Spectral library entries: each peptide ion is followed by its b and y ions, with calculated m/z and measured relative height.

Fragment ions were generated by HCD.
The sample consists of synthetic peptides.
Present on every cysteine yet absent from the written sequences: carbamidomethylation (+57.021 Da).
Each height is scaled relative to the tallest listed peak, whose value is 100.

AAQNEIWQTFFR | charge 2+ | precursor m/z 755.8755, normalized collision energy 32
m=1368.670 h=3 y10, m=1240.611 h=34 y9, m=1126.568 h=20 y8, m=997.525 h=48 y7, m=884.441 h=100 y6, m=813.389 h=2 b7, m=698.362 h=34 y5, m=627.310 h=4 b6
m=570.303 h=28 y4, m=514.226 h=19 b5, m=469.256 h=12 y3, m=385.183 h=6 b4, m=322.187 h=13 y2, m=271.140 h=11 b3, m=175.119 h=12 y1, m=143.081 h=13 b2

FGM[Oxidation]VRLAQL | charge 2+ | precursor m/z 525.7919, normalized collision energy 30
m=919.482 h=46 b8, m=903.508 h=52 y8, m=846.487 h=25 y7, m=791.423 h=100 b7, m=720.386 h=20 b6, m=699.451 h=40 y6, m=607.302 h=28 b5, m=600.383 h=29 y5
m=460.245 h=41 b8++, m=444.282 h=2 y4, m=396.215 h=27 b7++, m=360.697 h=11 b6++, m=352.133 h=39 b3, m=331.198 h=8 y3, m=304.155 h=5 b5++, m=260.160 h=27 y2
m=205.097 h=37 b2, m=132.102 h=35 y1

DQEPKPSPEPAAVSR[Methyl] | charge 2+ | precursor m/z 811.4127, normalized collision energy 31
m=1249.690 h=14 y12, m=1152.637 h=4 y11, m=1024.542 h=100 y10, m=1008.463 h=2 b9, m=927.489 h=6 y9, m=840.457 h=17 y8, m=782.368 h=2 b7, m=753.899 h=25 y14++
m=695.336 h=1 b6, m=689.870 h=4 y13++, m=625.349 h=53 y12++, m=614.362 h=12 y6, m=576.822 h=5 y11++, m=512.775 h=15 y10++, m=420.732 h=7 y8++, m=373.135 h=5 b3
m=244.093 h=10 b2, m=189.135 h=3 y1

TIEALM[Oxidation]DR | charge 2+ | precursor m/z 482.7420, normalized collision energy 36
m=750.345 h=100 y6, m=621.302 h=46 y5, m=550.265 h=20 y4, m=437.181 h=20 y3, m=344.182 h=9 b3, m=290.146 h=17 y2, m=275.636 h=6 y4++, m=215.139 h=63 b2
m=175.119 h=66 y1

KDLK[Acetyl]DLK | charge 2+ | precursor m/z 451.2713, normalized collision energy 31
m=773.440 h=100 y6, m=755.430 h=17 b6, m=658.413 h=35 y5, m=642.346 h=67 b5, m=545.329 h=23 y4, m=527.319 h=13 b4, m=375.224 h=23 y3, m=357.213 h=16 b3
m=260.197 h=99 y2, m=244.129 h=12 b2, m=147.113 h=58 y1

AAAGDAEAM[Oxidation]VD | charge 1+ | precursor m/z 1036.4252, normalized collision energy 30
m=903.388 h=23 b10, m=804.319 h=60 b9, m=657.284 h=93 b8, m=586.247 h=100 b7, m=457.204 h=51 b6, m=386.167 h=53 b5, m=380.149 h=61 y3, m=143.081 h=24 b2

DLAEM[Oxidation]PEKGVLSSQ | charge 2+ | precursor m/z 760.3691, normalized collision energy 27
m=1373.662 h=4 b13, m=1291.620 h=4 y12, m=1286.630 h=9 b12, m=1220.583 h=6 y11, m=1199.598 h=29 b11, m=1091.540 h=22 y10, m=1086.514 h=35 b10, m=987.445 h=10 b9
m=944.505 h=100 y9, m=930.424 h=2 b8, m=847.452 h=2 y8, m=802.329 h=5 b7, m=718.409 h=9 y7, m=673.286 h=1 b6, m=646.314 h=6 y12++, m=643.818 h=5 b12++
m=610.795 h=5 y11++, m=600.302 h=5 b11++, m=590.314 h=3 y6, m=576.233 h=29 b5, m=546.274 h=9 y10++, m=543.760 h=5 b10++, m=533.293 h=1 y5, m=494.226 h=4 b9++
m=472.756 h=2 y9++, m=434.225 h=22 y4, m=429.198 h=27 b4, m=321.140 h=46 y3, m=300.155 h=30 b3, m=234.108 h=85 y2, m=229.118 h=35 b2, m=147.076 h=84 y1

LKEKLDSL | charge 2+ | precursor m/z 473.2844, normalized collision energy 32
m=832.477 h=54 y7, m=814.467 h=18 b7, m=727.435 h=12 b6, m=704.383 h=100 y6, m=612.408 h=8 b5, m=575.340 h=22 y5, m=499.324 h=11 b4, m=447.245 h=6 y4
m=416.742 h=76 y7++, m=407.737 h=16 b7++, m=371.229 h=37 b3, m=364.221 h=6 b6++, m=334.161 h=3 y3, m=242.186 h=20 b2, m=219.134 h=42 y2, m=132.102 h=33 y1

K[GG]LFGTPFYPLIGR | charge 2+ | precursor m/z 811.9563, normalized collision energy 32
m=1380.767 h=8 y12, m=1267.683 h=85 y11, m=1120.615 h=49 y10, m=1063.594 h=13 y9, m=962.546 h=100 y8, m=865.493 h=4 y7, m=718.425 h=8 y6, m=661.367 h=13 b5
m=555.361 h=25 y5, m=503.298 h=22 b3, m=356.229 h=17 b2, m=232.140 h=10 y2, m=175.119 h=8 y1

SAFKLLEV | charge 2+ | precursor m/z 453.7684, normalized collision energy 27
m=819.497 h=8 y7, m=789.451 h=50 b7, m=748.460 h=100 y6, m=660.408 h=46 b6, m=601.392 h=24 y5, m=547.324 h=34 b5, m=473.297 h=5 y4, m=434.240 h=10 b4
m=395.229 h=3 b7++, m=374.734 h=4 y6++, m=360.213 h=4 y3, m=330.708 h=2 b6++, m=306.145 h=8 b3, m=274.166 h=1 b5++, m=247.129 h=11 y2, m=159.076 h=71 b2
m=118.086 h=75 y1

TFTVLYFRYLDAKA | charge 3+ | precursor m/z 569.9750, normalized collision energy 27
m=1259.678 h=3 y10, m=1146.594 h=2 y9, m=983.531 h=2 y8, m=803.935 h=7 y13++, m=730.401 h=100 y12++, m=679.877 h=24 y11++, m=630.343 h=28 y10++, m=573.801 h=11 y9++
m=517.298 h=4 y5, m=492.269 h=2 y8++, m=404.214 h=4 y4, m=350.171 h=5 b3, m=289.187 h=24 y3, m=249.123 h=26 b2, m=218.150 h=7 y2

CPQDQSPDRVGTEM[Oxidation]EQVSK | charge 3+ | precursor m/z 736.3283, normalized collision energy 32
m=1024.462 h=14 y9, m=1023.973 h=12 y18++, m=975.447 h=18 y17++, m=967.440 h=15 y8, m=937.886 h=5 b16++, m=911.418 h=28 y16++, m=873.857 h=9 b15++, m=853.904 h=16 y15++
m=789.875 h=24 y14++, m=746.359 h=26 y13++, m=737.350 h=100 y6, m=735.818 h=9 b13++, m=640.319 h=9 y11++, m=542.727 h=5 b9++, m=501.176 h=14 b4, m=386.149 h=18 b3
m=333.213 h=7 y3, m=258.091 h=14 b2, m=234.145 h=38 y2, m=147.113 h=15 y1

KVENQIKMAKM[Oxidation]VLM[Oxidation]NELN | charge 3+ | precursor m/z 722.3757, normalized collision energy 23
m=1019.013 h=6 y17++, m=1017.033 h=71 b17++, m=969.478 h=6 y16++, m=960.491 h=100 b16++, m=895.970 h=18 b15++, m=838.948 h=29 b14++, m=765.431 h=18 b13++, m=712.399 h=12 b6
m=708.889 h=18 b12++, m=659.354 h=6 b11++, m=246.145 h=53 y2, m=133.061 h=94 y1

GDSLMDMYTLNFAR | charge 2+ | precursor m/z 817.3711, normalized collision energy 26
m=1374.654 h=2 y11, m=1261.570 h=63 y10, m=1130.530 h=100 y9, m=1015.503 h=44 y8, m=1014.391 h=3 b9, m=913.343 h=5 b8, m=884.462 h=81 y7, m=750.280 h=11 b7
m=721.399 h=60 y6, m=631.289 h=2 y10++, m=620.352 h=22 y5, m=619.239 h=12 b6, m=507.267 h=30 y4, m=504.212 h=10 b5, m=393.224 h=11 y3, m=373.172 h=20 b4
m=260.088 h=25 b3, m=246.156 h=9 y2, m=175.119 h=7 y1, m=173.056 h=2 b2